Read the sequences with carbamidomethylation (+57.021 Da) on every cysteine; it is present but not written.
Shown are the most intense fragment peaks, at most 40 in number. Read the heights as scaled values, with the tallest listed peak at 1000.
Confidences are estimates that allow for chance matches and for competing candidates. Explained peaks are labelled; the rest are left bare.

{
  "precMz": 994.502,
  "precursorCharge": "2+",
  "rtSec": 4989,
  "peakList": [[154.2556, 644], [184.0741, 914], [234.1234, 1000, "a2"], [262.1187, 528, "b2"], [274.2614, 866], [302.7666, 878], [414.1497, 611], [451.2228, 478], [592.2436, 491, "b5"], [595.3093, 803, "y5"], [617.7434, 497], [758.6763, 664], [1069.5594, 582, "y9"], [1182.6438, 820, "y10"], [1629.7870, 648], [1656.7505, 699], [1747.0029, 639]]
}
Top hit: NFTNDTLLDVLFYTSPK (probable)
Molecular formula: C92H138N20O29
Theoretical neutral mass: 1986.9939 Da
Cleavages seen: 5 of 16
Organism: Drosophila melanogaster
Residues whose order the peaks leave open: N1-F2, T3-D5, T6-L7, D9-F12, Y13-K17

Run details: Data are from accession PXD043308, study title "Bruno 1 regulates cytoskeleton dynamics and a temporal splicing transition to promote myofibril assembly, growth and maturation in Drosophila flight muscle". In terms of species, the sample is from Drosophila melanogaster. Experimental condition: material: flight muscle. Protease used: trypsin. Instrument and fragmentation method: Q Exactive HF, HCD.